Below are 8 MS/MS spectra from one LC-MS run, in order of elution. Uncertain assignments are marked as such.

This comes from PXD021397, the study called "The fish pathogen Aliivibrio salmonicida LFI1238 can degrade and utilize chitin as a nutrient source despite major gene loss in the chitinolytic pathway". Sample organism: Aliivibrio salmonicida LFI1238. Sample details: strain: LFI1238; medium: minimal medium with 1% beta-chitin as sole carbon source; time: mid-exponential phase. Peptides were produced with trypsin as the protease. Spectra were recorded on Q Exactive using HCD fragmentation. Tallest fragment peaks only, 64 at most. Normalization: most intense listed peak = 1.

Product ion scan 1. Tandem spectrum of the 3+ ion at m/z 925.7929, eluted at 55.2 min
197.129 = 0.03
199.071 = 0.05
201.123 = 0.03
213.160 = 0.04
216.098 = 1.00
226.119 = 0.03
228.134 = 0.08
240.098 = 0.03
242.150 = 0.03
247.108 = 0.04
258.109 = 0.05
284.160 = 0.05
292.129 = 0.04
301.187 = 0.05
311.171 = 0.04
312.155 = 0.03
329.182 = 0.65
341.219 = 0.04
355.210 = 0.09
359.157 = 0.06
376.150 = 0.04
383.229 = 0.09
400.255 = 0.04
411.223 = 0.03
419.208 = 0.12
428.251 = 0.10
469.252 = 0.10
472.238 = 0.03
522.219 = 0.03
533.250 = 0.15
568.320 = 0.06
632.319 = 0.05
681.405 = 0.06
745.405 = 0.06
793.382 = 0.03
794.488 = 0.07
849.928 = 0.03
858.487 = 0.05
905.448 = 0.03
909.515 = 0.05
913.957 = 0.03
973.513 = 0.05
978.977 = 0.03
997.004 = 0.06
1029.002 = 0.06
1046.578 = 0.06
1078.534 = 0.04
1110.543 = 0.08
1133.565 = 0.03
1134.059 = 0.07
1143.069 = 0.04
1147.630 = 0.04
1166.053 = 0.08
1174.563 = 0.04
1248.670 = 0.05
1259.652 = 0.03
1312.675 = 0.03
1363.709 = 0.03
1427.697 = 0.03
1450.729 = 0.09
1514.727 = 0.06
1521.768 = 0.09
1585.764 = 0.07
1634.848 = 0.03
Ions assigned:
  419.208 y3 +PM[Oxidation]R
  533.250 y4 +N
  632.319 y5 +V
  745.405 y6 +L
  858.487 y7 +I
  973.513 y8 +D
  1312.675 y11 +TTH
  1427.697 y12 +D
  1514.727 y13 +S
  1585.764 y14 +A
  793.382 y14++
  849.928 y15++ +L
  913.957 y16++ +Q
  1029.002 y18++ +TE
  1110.543 y19++ +Y
  1174.563 y20++ +Q
  216.098 b2 +TN
  329.182 b3 +L
  428.251 b4 +V
  355.210 y3-CH4SO
  469.252 y4-CH4SO
  568.320 y5-CH4SO
  681.405 y6-CH4SO
  794.488 y7-CH4SO
  909.515 y8-CH4SO
  1046.578 y9-CH4SO
  1248.670 y11-CH4SO
  1450.729 y13-CH4SO
  1521.768 y14-CH4SO
  1634.848 y15-CH4SO
  905.448 y16-NH3++
  997.004 y18-CH4SO++
  1078.534 y19-CH4SO++
  1166.053 y20-NH3++
  199.071 b2-NH3
  311.171 b3-H2O
  312.155 b3-NH3
  411.223 b4-NH3
  301.187 a3
  400.255 a4
  213.160 int. LV
  228.134 int. NL
  240.098 int. EQ-H2O
  242.150 int. QL
  258.109 int. EQ
  292.129 int. QY
  341.219 int. LVQ
  359.157 int. TEQ
  472.238 int. TEQL
  522.219 int. QYTE
ID: TNLVQYTEQLASDTTHDILVNPM[Oxidation]R
Reliability: confident, 99%
Precursor error: +0.9 ppm; Source protein: Signal peptidase I (lepB, B6EKN0)

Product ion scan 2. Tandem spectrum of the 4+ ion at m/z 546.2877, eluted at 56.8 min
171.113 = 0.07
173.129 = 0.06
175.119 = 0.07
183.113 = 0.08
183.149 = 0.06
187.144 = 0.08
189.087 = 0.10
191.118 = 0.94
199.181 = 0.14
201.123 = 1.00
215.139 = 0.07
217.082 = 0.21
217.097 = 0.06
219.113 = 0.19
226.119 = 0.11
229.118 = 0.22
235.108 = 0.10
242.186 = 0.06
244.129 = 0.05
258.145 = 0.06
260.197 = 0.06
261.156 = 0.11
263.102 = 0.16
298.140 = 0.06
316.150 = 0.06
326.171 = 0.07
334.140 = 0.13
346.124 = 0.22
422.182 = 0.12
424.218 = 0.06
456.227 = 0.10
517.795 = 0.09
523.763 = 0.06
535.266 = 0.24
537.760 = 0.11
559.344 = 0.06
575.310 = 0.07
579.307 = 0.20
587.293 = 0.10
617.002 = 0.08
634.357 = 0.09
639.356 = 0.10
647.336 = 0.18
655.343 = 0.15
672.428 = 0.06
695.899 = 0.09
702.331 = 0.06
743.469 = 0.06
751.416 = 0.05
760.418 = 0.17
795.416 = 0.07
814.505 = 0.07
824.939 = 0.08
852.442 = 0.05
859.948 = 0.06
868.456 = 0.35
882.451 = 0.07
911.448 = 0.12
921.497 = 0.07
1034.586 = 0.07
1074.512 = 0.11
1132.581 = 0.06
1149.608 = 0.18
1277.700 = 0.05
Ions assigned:
  261.156 y2 +NK
  424.218 y3 +Y
  634.357 y5 +PL
  921.497 y7 +MR
  1034.586 y8 +L
  517.795 y8++
  1149.608 y9 +D
  575.310 y9++
  1277.700 y10 +K
  639.356 y10++
  695.899 y11++ +L
  760.418 y12++ +E
  824.939 y13++ +E
  868.456 y14++ +S
  579.307 y14+++
  617.002 y15+++ +L
  655.343 y16+++ +D
  219.113 b2 +AF
  334.140 b3 +D
  244.129 y2-NH3
  1132.581 y9-NH3
  751.416 y12-H2O++
  859.948 y14-NH3++
  191.118 a2
  173.129 int. LS-CO
  183.113 int. LS-H2O
  189.087 int. SE-CO
  201.123 int. LS
  217.082 int. SE
  229.118 int. DL
  235.108 int. FD-CO
  242.186 int. LK
  263.102 int. FD
  298.140 int. DLS-H2O
  316.150 int. DLS
  346.124 int. SEE
ID: AFDLSEELKDLMRPLYNK
Reliability: confident, 99%
Precursor error: +3.5 ppm; Source protein: Ketol-acid reductoisomerase (NADP(+)) (ilvC, B6EP33)

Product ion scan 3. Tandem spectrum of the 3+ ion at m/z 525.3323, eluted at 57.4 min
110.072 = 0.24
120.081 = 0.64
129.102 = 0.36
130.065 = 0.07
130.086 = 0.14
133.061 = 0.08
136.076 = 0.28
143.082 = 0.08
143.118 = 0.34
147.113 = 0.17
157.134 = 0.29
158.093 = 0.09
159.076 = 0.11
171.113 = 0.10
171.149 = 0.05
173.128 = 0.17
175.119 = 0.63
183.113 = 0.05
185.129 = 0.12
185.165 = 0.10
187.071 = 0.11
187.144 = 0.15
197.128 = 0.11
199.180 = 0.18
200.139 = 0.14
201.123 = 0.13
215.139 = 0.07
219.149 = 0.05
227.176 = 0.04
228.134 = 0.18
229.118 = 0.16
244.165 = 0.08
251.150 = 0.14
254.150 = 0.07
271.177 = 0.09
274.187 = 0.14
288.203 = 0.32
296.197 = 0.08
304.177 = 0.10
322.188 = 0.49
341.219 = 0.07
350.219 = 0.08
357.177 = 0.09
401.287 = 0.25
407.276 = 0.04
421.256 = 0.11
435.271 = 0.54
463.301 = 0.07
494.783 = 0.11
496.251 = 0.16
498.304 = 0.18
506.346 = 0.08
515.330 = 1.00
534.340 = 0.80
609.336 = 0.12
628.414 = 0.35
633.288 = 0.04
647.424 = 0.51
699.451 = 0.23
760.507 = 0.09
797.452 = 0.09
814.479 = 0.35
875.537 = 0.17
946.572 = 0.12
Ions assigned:
  175.119 y1 +R
  288.203 y2 +I
  401.287 y3 +L
  515.330 y4 +N
  628.414 y5 +L
  699.451 y6 +A
  814.479 y7 +D
  185.129 b2 +AI
  322.188 b3 +H
  435.271 b4 +L
  534.340 b5 +V
  647.424 b6 +I
  760.507 b7 +I
  875.537 b8 +D
  946.572 b9 +A
  158.093 y1-NH3
  271.177 y2-NH3
  498.304 y4-NH3
  797.452 y7-NH3
  304.177 b3-H2O
  157.134 a2
  407.276 a4
  506.346 a5
  159.076 int. DA-CO
  187.071 int. DA
  199.180 int. II-CO
  200.139 int. LN-CO
  201.123 int. ID-CO
  227.176 int. II
  228.134 int. LN
  229.118 int. ID
  251.150 int. IH
  341.219 int. LNL
  350.219 int. HLV
  463.301 int. IHLV
  110.072 H immonium
ID: AIHLVIIDALNLIR
Reliability: confident, 99%
Precursor error: +2.2 ppm; Source protein: Flap endonuclease Xni (xni, B6EGG3)

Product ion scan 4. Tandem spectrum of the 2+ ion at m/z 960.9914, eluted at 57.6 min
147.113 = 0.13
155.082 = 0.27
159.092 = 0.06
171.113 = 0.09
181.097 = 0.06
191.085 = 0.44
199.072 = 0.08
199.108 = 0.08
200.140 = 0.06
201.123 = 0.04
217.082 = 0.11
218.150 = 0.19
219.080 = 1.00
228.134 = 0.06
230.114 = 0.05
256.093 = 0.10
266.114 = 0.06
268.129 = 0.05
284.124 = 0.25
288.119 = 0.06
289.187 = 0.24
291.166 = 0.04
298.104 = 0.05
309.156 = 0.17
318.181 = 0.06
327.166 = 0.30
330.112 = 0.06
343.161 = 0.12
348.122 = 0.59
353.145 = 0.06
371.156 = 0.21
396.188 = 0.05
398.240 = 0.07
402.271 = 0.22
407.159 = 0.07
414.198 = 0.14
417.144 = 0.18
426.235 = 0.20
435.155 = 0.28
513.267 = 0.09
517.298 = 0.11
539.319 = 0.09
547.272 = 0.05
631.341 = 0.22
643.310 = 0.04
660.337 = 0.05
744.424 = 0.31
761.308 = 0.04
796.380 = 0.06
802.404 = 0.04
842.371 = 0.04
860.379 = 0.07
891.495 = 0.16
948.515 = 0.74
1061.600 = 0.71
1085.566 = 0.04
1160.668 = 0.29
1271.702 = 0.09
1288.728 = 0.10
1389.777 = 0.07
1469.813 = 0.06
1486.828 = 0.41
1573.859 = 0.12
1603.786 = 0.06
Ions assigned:
  147.113 y1 +K
  218.150 y2 +A
  289.187 y3 +A
  402.271 y4 +L
  517.298 y5 +D
  631.341 y6 +N
  744.424 y7 +L
  891.495 y8 +F
  948.515 y9 +G
  1061.600 y10 +L
  1160.668 y11 +V
  1288.728 y12 +Q
  1389.777 y13 +T
  1486.828 y14 +P
  1573.859 y15 +S
  219.080 b2 +M[Oxidation]A
  348.122 b3 +E
  435.155 b4 +S
  761.308 b7 +PTQ
  860.379 b8 +V
  200.140 y2-H2O
  201.123 y2-NH3
  1271.702 y12-NH3
  1469.813 y14-NH3
  155.082 b2-CH4SO
  284.124 b3-CH4SO
  330.112 b3-H2O
  371.156 b4-CH4SO
  417.144 b4-H2O
  796.380 b8-CH4SO
  842.371 b8-H2O
  191.085 a2
  407.159 a4
  171.113 int. LG
  181.097 int. PT-H2O
  199.072 int. ES-H2O
  199.108 int. PT
  217.082 int. ES
  228.134 int. QV
  230.114 int. TQ
  288.119 int. AES
  309.156 int. PTQ-H2O
  318.181 int. LGF
  327.166 int. PTQ
  343.161 int. LND
  398.240 int. QVLG
  414.198 int. SPTQ
  426.235 int. PTQV
  539.319 int. PTQVL
ID: M[Oxidation]AESPTQVLGFLNDLAAK
Reliability: confident, 99%
Precursor error: +1.0 ppm; Source protein: oligopeptidase A (prlC, B6EP81)

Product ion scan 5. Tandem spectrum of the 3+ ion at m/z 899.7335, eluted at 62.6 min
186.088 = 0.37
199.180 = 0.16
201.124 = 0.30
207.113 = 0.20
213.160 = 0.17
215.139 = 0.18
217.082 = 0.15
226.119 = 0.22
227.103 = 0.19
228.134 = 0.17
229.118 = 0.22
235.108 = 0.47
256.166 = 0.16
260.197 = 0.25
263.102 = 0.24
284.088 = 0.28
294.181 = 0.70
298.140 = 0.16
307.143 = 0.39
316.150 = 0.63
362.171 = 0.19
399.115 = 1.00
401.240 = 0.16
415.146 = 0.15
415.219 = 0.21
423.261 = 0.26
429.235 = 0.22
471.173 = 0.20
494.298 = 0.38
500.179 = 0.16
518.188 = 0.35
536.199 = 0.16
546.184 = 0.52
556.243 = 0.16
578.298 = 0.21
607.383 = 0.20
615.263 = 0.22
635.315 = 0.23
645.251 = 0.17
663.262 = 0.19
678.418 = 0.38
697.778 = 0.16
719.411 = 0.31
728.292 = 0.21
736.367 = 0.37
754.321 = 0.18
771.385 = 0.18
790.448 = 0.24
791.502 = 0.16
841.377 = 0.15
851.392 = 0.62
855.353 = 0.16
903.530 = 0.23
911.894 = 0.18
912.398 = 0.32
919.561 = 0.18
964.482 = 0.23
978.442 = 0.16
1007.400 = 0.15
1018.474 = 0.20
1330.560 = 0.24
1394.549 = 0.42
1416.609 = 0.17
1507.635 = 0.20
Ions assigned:
  294.181 y2 +FK
  556.243 y4 +M[Oxidation]D
  728.292 y6 +GD
  841.377 y7 +L
  978.442 y8 +H
  1394.549 y12
  697.778 y12++
  1507.635 y13 +L
  754.321 y13++
  911.894 y16++ +SDI
  663.262 b6
  1330.560 y12-CH4SO
  284.088 b3-H2O
  399.115 b4-H2O
  546.184 b5-H2O
  645.251 b6-H2O
  298.140 int. LSD-H2O
  316.150 int. LSD
  362.171 int. DFV
  415.219 int. VLSD
  429.235 int. LSDI
  912.398 y16++ M+1
ID: EGDDFVVLSDILGDEDHLGDM[Oxidation]DFK
Reliability: fairly confident, 90%
Precursor error: -0.5 ppm; Source protein: Polyribonucleotide nucleotidyltransferase (pnp, B6ENE6)

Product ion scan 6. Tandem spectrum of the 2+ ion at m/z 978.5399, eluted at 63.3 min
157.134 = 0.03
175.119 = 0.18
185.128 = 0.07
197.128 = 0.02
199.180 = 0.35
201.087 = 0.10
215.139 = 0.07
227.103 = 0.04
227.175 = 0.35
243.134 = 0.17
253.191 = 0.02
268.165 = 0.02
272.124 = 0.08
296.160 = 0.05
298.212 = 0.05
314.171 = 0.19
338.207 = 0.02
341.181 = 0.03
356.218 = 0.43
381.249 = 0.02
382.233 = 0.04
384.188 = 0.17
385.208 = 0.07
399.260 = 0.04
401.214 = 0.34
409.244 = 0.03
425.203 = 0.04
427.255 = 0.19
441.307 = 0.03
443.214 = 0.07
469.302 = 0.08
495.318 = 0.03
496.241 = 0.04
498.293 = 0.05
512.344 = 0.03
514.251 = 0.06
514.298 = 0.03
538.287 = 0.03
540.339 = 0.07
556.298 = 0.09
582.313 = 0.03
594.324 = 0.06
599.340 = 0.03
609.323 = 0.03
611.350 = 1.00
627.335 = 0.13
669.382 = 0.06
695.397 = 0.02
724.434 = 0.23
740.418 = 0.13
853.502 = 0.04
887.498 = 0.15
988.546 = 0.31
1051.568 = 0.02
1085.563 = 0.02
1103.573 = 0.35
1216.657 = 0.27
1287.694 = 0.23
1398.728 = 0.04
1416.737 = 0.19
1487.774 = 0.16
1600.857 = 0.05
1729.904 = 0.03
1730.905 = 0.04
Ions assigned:
  175.119 y1 +R
  401.214 y3 +PE
  514.298 y4 +L
  611.350 y5 +P
  724.434 y6 +I
  887.498 y7 +Y
  988.546 y8 +T
  1103.573 y9 +D
  1216.657 y10 +L
  1287.694 y11 +A
  1416.737 y12 +E
  1487.774 y13 +A
  1600.857 y14 +L
  1729.904 y15 +E
  227.175 b2 +II
  356.218 b3 +E
  469.302 b4 +L
  540.339 b5 +A
  669.382 b6 +E
  740.418 b7 +A
  853.502 b8 +L
  384.188 y3-NH3
  594.324 y5-NH3
  1085.563 y9-H2O
  1398.728 y12-H2O
  338.207 b3-H2O
  1051.568 b10-H2O
  199.180 a2
  441.307 a4
  512.344 a5
  157.134 int. LA-CO
  185.128 int. LA
  201.087 int. AE
  215.139 int. IE-CO
  227.103 int. PE
  243.134 int. IE
  272.124 int. AEA
  296.160 int. ELA-H2O
  314.171 int. ELA
  385.208 int. LAEA
  427.255 int. IELA
  443.214 int. ELAE
  1730.905 y15 M+1
ID: IIELAEALDTYIPLPER
Reliability: confident, 99%
Precursor error: +1.9 ppm; Source protein: Elongation factor Tu (tuf, B6ENS0)

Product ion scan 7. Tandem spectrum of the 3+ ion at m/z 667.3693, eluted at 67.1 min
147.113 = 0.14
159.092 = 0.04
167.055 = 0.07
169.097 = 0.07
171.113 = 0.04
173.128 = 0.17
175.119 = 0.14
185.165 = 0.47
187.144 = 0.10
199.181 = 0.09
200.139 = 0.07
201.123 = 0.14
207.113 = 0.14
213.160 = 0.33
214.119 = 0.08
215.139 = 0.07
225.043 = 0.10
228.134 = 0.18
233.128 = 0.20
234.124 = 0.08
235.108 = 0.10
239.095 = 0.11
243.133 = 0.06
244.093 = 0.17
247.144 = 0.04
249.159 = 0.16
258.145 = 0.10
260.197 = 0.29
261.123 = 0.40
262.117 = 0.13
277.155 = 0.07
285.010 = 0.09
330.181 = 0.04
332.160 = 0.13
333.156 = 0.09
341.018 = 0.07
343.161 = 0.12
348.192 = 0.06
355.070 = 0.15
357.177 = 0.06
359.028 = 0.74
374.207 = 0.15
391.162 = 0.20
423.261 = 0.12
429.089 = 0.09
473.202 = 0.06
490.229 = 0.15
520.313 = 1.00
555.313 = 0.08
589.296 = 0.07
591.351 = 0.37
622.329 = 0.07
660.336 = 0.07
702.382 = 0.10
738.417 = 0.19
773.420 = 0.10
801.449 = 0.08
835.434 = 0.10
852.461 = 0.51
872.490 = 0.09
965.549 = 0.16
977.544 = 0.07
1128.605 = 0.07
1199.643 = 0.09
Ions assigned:
  147.113 y1 +K
  260.197 y2 +L
  423.261 y3 +Y
  520.313 y4 +P
  591.351 y5 +A
  738.417 y6 +F
  852.461 y7 +N
  965.549 y8 +L
  1128.605 y9 +Y
  1199.643 y10 +A
  213.160 b2 +LV
  555.313 b5 +VNE
  702.382 b6 +F
  801.449 b7 +V
  872.490 b8 +A
  835.434 y7-NH3
  185.165 a2
  169.097 int. AP
  171.113 int. VA
  200.139 int. LN-CO
  207.113 int. AY-CO
  214.119 int. VN
  228.134 int. LN
  233.128 int. PY-CO
  234.124 int. NF-CO
  235.108 int. AY
  244.093 int. NE
  247.144 int. FV
  249.159 int. YL-CO
  261.123 int. PY
  262.117 int. NF
  277.155 int. YL
  332.160 int. APY
  333.156 int. NFA
  343.161 int. VNE
  348.192 int. AYL
  374.207 int. PYL
  391.162 int. NEF
  490.229 int. VNEF
ID: LVVNEFVAYLNFAPYLK
Reliability: confident, 99%
Precursor error: +2.1 ppm; Source protein: Nucleoside permease (VSAL_I0616, B6ENG0)

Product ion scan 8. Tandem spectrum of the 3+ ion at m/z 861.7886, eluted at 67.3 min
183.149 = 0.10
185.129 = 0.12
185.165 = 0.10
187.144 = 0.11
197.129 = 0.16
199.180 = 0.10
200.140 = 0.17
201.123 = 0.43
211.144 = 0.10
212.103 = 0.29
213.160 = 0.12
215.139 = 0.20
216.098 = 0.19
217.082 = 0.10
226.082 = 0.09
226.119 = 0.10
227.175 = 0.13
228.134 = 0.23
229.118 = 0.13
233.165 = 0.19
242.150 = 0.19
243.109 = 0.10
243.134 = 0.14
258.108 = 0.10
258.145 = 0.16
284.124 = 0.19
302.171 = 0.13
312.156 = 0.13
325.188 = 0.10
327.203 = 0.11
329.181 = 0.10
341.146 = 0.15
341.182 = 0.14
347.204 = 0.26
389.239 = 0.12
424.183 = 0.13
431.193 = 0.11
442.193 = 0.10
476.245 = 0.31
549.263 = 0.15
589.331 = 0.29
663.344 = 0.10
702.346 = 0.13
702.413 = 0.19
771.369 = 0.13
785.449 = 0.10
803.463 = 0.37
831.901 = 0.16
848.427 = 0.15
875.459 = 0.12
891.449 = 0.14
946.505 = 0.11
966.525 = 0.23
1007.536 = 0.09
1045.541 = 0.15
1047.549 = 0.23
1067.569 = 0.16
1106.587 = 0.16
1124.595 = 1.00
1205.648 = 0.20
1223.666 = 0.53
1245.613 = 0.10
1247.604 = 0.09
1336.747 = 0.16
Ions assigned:
  549.263 y5
  848.427 y7 +WI
  228.134 b2 +VQ
  327.203 b3 +V
  200.140 a2
ID: VQVEANQLDAALEQLIWISNNSK
Reliability: tentative, 60%
Probably co-isolated: SITGPADFIQTNIVGTYTLLEATR, charge 3, m/z 861.12; its peaks: b2 201.123, b3 302.171, y3 347.204, y4 476.245, y5 589.331, y6 702.413, y7 803.463, y8 966.525, y9 1067.569, y10 1124.595, y11 1223.666, b12 1245.613, y12 1336.747